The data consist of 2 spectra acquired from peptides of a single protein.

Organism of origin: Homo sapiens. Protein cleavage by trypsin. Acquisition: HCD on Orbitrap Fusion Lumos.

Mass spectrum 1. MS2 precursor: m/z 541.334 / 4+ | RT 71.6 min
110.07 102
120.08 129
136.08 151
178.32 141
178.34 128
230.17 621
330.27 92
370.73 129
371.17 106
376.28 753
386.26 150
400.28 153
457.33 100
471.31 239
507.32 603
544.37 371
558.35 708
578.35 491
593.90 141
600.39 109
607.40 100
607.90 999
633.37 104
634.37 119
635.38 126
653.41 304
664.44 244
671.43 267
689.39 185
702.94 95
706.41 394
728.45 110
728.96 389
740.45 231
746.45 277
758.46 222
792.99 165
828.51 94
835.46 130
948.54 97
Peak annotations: 230.17 tag ion, 376.28 y1, 400.28 b2, 457.33 int. VK(tmt), 471.31 b3, 507.32 y2, 544.37 int. SVK(tmt), 558.35 b4, 578.35 y3, 600.39 int. K(tmt)LE, 607.90 b8^2, 653.41 y7^2, 664.44 b9^2, 671.43 b5, 689.39 y4-17, 702.94 y8^2, 706.41 y4, 728.45 int. K(tmt)LEQ, 728.96 b10^2, 740.45 b6-18, 746.45 y9^2, 758.46 b6, 792.99 b11^2, 828.51 b12^2, 835.46 y5, 948.54 y6
Candidate peptides: {"(tmt)-AVASLSVK(tmt)LEQAMK(tmt)": "99%"}

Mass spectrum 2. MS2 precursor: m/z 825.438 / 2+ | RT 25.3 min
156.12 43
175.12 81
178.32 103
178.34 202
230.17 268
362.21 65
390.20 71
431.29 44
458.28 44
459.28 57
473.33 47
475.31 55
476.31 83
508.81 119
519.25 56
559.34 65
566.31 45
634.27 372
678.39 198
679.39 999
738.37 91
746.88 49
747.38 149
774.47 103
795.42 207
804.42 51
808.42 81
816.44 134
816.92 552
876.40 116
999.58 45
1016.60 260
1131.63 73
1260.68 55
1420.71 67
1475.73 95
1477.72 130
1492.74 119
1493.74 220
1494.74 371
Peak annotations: 175.12 y1, 230.17 tag ion, 362.21 a1, 390.20 b1, 508.81 y6^2, 519.25 b2, 566.31 y7^2, 634.27 b3, 738.37 b8^2, 774.47 y4, 816.44 precursor-18^2, 816.92 precursor-17^2, 876.40 b5, 999.58 y6-17, 1016.60 y6, 1131.63 y7, 1260.68 y8
Candidate peptides: {"(tmt)-C(cam)EDLEK(tmt)QNR": "99%"}

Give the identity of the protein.
Nucleoprotein TPR (TPR, P12270).